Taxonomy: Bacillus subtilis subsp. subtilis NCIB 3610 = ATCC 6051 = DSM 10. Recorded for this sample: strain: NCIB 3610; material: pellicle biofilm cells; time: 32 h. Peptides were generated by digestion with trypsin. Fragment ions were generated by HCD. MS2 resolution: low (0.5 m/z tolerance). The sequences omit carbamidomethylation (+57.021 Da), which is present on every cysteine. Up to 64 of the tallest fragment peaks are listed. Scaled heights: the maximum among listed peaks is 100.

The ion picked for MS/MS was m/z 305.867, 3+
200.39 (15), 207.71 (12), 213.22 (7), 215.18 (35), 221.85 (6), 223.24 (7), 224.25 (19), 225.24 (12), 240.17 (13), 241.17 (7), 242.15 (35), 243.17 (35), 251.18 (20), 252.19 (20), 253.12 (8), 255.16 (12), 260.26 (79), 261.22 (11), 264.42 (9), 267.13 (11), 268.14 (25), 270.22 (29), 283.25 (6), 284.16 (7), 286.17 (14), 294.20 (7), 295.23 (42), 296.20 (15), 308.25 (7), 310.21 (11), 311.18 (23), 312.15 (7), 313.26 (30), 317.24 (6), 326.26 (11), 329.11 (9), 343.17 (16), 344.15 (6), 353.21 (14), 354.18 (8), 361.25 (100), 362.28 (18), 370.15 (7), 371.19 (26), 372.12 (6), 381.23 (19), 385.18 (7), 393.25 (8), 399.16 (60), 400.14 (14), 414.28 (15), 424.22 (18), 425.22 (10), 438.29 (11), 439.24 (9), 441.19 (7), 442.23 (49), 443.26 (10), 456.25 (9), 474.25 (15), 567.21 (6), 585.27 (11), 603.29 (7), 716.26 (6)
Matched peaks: 221.85 is b4^2, 242.15 is y2-H2O, 260.26 is y2, 295.23 is b3-H2O, 313.26 is b3, 361.25 is y3, 362.28 is y3 isotope, 385.18 is b7^2, 442.23 is b4, 443.26 is b4 isotope, 474.25 is y4, 603.29 is y5
Call: AKLEITLK
Conf.: medium, 65%
Next best: IKEALTIK - very low, 30%
The fragments do not clearly separate these candidates.
Neutral mass: 914.579 Da